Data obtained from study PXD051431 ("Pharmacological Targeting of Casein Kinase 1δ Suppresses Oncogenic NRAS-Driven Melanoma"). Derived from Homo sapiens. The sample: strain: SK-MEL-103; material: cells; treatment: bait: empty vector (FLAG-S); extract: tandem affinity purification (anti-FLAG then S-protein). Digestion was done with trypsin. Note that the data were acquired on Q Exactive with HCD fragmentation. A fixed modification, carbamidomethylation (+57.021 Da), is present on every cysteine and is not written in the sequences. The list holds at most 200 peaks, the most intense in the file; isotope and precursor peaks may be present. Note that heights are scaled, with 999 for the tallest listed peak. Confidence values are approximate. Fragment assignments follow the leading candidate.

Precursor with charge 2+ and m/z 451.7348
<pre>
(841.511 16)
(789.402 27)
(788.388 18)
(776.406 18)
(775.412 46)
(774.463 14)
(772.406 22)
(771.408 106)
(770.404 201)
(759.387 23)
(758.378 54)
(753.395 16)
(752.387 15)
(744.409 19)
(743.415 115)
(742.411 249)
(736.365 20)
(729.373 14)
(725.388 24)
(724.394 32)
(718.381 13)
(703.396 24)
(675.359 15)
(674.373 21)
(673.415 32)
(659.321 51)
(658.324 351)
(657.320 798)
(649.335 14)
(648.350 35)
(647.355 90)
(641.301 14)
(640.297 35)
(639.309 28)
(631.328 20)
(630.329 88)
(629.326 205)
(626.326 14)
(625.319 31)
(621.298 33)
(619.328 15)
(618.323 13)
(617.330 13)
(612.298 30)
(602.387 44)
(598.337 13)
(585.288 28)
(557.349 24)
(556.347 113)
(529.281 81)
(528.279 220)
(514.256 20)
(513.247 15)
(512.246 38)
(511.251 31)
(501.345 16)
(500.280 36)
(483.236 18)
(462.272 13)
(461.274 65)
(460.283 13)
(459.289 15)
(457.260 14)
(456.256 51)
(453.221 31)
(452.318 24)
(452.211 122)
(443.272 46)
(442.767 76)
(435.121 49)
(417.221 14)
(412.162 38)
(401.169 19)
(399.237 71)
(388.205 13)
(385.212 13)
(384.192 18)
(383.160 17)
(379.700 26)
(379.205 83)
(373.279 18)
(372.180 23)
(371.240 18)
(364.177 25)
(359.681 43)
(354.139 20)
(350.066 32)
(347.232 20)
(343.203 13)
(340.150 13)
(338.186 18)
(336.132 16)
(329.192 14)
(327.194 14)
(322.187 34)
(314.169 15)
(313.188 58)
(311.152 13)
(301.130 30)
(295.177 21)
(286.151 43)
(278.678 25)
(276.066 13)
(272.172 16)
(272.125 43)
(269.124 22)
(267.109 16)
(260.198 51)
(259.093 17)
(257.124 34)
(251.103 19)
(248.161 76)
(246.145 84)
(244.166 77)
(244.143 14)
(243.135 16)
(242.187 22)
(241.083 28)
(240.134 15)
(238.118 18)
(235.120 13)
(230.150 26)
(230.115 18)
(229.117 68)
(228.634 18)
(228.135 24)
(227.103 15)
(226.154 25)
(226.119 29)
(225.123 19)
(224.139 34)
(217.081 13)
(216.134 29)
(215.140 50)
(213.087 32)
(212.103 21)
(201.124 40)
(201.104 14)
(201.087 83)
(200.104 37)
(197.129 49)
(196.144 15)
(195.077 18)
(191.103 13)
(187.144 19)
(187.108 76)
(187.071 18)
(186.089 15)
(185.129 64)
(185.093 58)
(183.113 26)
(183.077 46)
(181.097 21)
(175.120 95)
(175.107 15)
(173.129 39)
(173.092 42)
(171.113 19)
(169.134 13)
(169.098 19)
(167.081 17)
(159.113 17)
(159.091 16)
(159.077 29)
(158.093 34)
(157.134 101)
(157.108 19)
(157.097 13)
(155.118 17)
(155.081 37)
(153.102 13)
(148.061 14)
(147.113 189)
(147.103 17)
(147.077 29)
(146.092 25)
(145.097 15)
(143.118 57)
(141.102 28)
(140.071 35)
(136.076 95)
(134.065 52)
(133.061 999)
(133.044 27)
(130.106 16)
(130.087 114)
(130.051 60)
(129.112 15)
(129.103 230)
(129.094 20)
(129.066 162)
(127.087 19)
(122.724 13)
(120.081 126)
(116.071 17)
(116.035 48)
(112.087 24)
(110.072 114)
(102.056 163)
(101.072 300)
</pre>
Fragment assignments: [(133.061, "y1"), (657.320, "b5"), (658.324, "b5 isotope"), (742.411, "a6"), (528.279, "b4"), (629.326, "a5"), (770.404, "b6"), (102.056, "a1"), (743.415, "a6 isotope"), (771.408, "b6 isotope"), (630.329, "a5 isotope"), (246.145, "y2"), (529.281, "b4 isotope"), (399.237, "int ELR"), (229.117, "y2-NH3"), (134.065, "y1 isotope"), (659.321, "b5 2nd isotope"), (116.035, "y1-NH3"), (500.280, "a4"), (640.297, "b5-NH3"), (511.251, "b4-NH3"), (241.083, "b2-H2O"), (639.309, "b5-H2O"), (112.087, "immonium R-NH3"), (228.135, "y2-H2O"), (372.180, "b3"), (772.406, "b6 2nd isotope"), (631.328, "a5 2nd isotope"), (259.093, "b2"), (752.387, "b6-H2O"), (129.112, "immonium R"), (641.301, "b5-NH3 isotope")]
Shortlist:
- EELRELN | 0.80
Neutral mass: 901.455 Da